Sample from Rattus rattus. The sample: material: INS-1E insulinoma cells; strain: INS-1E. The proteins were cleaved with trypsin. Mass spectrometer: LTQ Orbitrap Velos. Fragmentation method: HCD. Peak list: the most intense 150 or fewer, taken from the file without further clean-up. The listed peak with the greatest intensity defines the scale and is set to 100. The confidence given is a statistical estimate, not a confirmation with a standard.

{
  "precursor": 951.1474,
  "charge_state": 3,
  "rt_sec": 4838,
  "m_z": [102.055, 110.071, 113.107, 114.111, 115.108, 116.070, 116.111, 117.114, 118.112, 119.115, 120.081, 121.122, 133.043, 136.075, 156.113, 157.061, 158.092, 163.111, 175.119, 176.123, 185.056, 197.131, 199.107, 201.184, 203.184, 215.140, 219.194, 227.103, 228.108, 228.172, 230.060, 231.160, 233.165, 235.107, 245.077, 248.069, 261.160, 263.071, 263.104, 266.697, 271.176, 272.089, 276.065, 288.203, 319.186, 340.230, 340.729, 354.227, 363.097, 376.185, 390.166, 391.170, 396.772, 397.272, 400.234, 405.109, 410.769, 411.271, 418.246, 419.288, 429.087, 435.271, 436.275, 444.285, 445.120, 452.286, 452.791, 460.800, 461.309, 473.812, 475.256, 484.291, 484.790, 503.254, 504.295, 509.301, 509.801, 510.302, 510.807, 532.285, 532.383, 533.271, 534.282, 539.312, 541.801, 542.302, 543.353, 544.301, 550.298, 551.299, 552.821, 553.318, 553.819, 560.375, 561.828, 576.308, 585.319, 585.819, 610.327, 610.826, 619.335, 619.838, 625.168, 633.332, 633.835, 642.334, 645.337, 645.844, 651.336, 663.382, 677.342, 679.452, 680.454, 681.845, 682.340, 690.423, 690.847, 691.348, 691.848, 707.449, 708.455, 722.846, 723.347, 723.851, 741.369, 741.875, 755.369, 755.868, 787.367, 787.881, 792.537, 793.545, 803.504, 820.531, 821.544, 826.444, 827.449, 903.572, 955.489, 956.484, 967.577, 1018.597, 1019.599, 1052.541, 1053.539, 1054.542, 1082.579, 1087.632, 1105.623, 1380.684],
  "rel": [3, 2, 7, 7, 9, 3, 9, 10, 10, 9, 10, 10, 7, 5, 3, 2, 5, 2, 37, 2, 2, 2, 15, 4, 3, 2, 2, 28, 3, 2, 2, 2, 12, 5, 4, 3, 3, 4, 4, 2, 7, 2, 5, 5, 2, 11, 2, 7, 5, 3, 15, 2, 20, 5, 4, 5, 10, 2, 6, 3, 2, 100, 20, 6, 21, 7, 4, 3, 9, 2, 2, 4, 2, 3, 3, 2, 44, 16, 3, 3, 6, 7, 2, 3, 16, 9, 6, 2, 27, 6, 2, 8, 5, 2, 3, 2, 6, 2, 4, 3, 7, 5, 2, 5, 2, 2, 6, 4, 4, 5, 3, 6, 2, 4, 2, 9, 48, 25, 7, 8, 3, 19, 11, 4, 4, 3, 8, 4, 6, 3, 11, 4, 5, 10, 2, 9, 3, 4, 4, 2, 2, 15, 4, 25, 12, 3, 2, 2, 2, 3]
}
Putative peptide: [iTRAQ8plex]-RVFIM[Oxidation]DSC[Carbamidomethyl]DELIPEYLN[Deamidated]FIR
Estimated probability: 99%
Chemical formula: C121[13C]7H199N30[15N]O38S2
Theoretical neutral mass: 2850.4239 Da
Error: -1.2 ppm
Explained intensity: 65%
Bond coverage: 17 of 19
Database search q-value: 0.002
Labelled peaks:
| m/z | ion |
|---|---|
| 175.119 | y_1 |
| 288.203 | y_2 |
| 435.271 | y_3 |
| 550.298 | y_4 |
| 663.382 | y_5 |
| 826.444 | y_6 |
| 955.489 | y_7 |
| 1052.541 | y_8 |
| 461.309 | b_1 |
| 231.160 | b_1(2+) |
| 560.375 | b_2 |
| 707.449 | b_3 |
| 354.227 | b_3(2+) |
| 820.531 | b_4 |
| 410.769 | b_4(2+) |
| 967.577 | b_5 |
| 484.291 | b_5(2+) |
| 541.801 | b_6(2+) |
| 585.319 | b_7(2+) |
| 722.846 | b_9(2+) |
| 787.367 | b_10(2+) |
| 158.092 | y_1-17 |
| 271.176 | y_2-17 |
| 418.246 | y_3-17 |
| 532.285 | y_4-18 |
| 533.271 | y_4-17 |
| 543.353 | b_2-17 |
| 690.423 | b_3-17 |
| 803.504 | b_4-17 |
| 903.572 | b_5-64 |
| 1018.597 | b_6-64 |
| 1105.623 | b_7-64 |
| 576.308 | b_7-18(2+) |
| 1380.684 | b_9-64 |
| 532.383 | a_2 |
| 679.452 | a_3 |
| 792.537 | a_4 |
| 199.107 | PE-28 internal |
| 227.103 | PE internal |
| 230.060 | SC[Carbamidomethyl]-18 internal |
| 233.165 | FI-28 internal |
| 235.107 | N[Deamidated]F-28 internal |
| 245.077 | DE internal |
| 248.069 | SC[Carbamidomethyl] internal |
| 261.160 | FI internal |
| 263.071 | M[Oxidation]D internal |
| 263.104 | N[Deamidated]F internal |
| 276.065 | C[Carbamidomethyl]D internal |
| 363.097 | DSC[Carbamidomethyl] internal |
| 376.185 | LN[Deamidated]F internal |
| 390.166 | PEY internal |
| 405.109 | C[Carbamidomethyl]DE internal |
| 503.254 | IPEY internal |
| 102.055 | imm(E) |
| 133.043 | imm(C(cam)) |
| 136.075 | imm(Y) |
| 113.107 | reporter ion |
| 114.111 | reporter ion |
| 115.108 | reporter ion |
| 116.111 | reporter ion |
| 117.114 | reporter ion |
| 118.112 | reporter ion |
| 119.115 | reporter ion |
| 121.122 | reporter ion |
| 176.123 | y_1 M+1 |
| 228.108 | PE internal M+1 |
| 391.170 | PEY internal M+1 |
| 411.271 | b_4(2+) M+1 |
| 436.275 | y_3 M+1 |
| 484.790 | b_5(2+) M+1 |
| 534.282 | y_4-17 M+1 |
| 542.302 | b_6(2+) M+1 |
| 551.299 | y_4 M+1 |
| 585.819 | b_7(2+) M+1 |
| 680.454 | a_3 M+1 |
| 708.455 | b_3 M+1 |
| 723.347 | b_9(2+) M+1 |
| 723.851 | b_9(2+) M+2 |
| 787.881 | b_10(2+) M+1 |
| 793.545 | a_4 M+1 |
| 821.544 | b_4 M+1 |
| 827.449 | y_6 M+1 |
| 956.484 | y_7 M+1 |
| 1019.599 | b_6-64 M+1 |
| 1053.539 | y_8 M+1 |
| 1054.542 | y_8 M+2 |